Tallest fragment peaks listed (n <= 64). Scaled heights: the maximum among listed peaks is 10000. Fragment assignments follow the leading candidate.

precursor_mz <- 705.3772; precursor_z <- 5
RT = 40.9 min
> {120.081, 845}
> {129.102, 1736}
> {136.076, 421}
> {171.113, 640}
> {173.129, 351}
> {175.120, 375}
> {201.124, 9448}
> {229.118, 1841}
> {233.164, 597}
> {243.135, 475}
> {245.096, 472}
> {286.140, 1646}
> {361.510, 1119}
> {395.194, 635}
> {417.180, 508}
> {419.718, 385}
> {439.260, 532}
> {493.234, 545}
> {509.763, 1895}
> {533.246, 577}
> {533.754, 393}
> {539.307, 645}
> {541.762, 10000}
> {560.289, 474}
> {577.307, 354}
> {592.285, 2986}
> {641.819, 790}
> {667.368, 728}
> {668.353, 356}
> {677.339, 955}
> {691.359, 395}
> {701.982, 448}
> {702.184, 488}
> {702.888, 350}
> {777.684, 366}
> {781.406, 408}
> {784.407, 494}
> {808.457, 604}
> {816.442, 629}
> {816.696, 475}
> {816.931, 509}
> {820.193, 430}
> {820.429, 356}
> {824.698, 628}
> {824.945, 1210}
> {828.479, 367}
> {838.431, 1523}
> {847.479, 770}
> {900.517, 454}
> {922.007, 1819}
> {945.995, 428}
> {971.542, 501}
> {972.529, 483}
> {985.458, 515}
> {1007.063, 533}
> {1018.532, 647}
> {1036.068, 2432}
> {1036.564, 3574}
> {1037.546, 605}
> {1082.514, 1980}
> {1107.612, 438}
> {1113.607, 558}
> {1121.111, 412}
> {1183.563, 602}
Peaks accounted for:
136.076  imm(Y)
171.113  internal IG
175.120  y1
201.124  a2
229.118  b2
243.135  internal LE
245.096  internal PM(+15.99)
286.140  b3
361.510  y11³⁺
395.194  y12³⁺
417.180  b4
419.718  y9²⁺
493.234  y10²⁺
509.763  y11-CH4SO²⁺
533.246  y11-NH3²⁺
539.307  y5
541.762  y11²⁺
560.289  y12-CH4SO²⁺
577.307  b16³⁺
592.285  y12²⁺
641.819  y13²⁺
667.368  y7
677.339  y14²⁺
781.406  y8
816.931  b15²⁺
838.431  y9
922.007  b17²⁺
945.995  y19²⁺
985.458  y10
1018.532  y20-H2O²⁺
1036.068  b19²⁺
1036.564  b19²⁺ isotope
1082.514  y11
1121.111  b21²⁺
1183.563  y12
Possible peptides:
  DIGMLELAEKAGIKYPLIDVAVTPM(+15.99)GNGAGHAVR: 0.99
Precursor mass error: +3.5 ppm | Matched intensity: 76% | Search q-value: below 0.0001 | Protein: Tetrahydromethanopterin S-methyltransferase subunit H (mtrH, Q6LWY7) | Species: Methanococcus maripaludis | Stretches of unproven order: D1-I2, L5-Y15, I18-D19, G28-A29, G30-V33

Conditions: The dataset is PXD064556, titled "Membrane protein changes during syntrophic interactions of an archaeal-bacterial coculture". The study covers Nitratidesulfovibrio vulgaris str. Hildenborough and Methanococcus maripaludis S2. Conditions of this sample: treatment: monoculture; material: whole cells; medium: CCMA medium, anaerobic, 37 °C; time: stationary phase. Proteolysis was carried out with trypsin. The instrument was Orbitrap Exploris 480, and the fragmentation method was HCD.